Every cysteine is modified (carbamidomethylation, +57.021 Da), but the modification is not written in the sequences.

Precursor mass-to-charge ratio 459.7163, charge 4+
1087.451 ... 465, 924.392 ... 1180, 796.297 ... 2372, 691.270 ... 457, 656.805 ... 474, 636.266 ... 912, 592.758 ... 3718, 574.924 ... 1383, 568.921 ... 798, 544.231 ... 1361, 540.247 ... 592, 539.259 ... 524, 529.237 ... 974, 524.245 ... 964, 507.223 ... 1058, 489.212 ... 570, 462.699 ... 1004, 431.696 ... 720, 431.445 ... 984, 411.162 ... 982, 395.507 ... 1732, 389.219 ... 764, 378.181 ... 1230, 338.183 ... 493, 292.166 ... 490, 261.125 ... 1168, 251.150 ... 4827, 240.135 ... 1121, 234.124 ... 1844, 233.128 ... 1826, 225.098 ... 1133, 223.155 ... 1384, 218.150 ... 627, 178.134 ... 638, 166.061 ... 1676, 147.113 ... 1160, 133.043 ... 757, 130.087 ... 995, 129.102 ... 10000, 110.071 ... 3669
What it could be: {"LHSGEKPYKCEECAK": "99%"}
Elemental formula: C77H122N22O26S2
Calculated mass: 1834.8342 Da
Mass error: +1.0 ppm
Peak assignments:
147.113,y1 +K
218.150,y2 +A
378.181,y3 +C
507.223,y4 +E
636.266,y5 +E
796.297,y6 +C
924.392,y7 +K
462.699,y7++
1087.451,y8 +Y
544.231,y8++
592.758,y9++ +P
395.507,y9+++
656.805,y10++ +K
529.237,y13+++ +SGE
574.924,y14+++ +H
431.445,y14++++
251.150,b2 +LH
338.183,b3 +S
524.245,b5 +GE
129.102,y1-H2O
130.087,y1-NH3
489.212,y4-H2O
223.155,a2
225.098,int HS
233.128,int PY-CO
261.125,int PY
292.166,int YK
389.219,int KPY
411.162,int HSGE
110.071,imm(H)
133.043,imm(C(cam))
431.696,y14++++ M+1

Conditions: Sample details: run type: standard. Ion dissociation was performed by HCD. Sample: chemically synthesised peptides.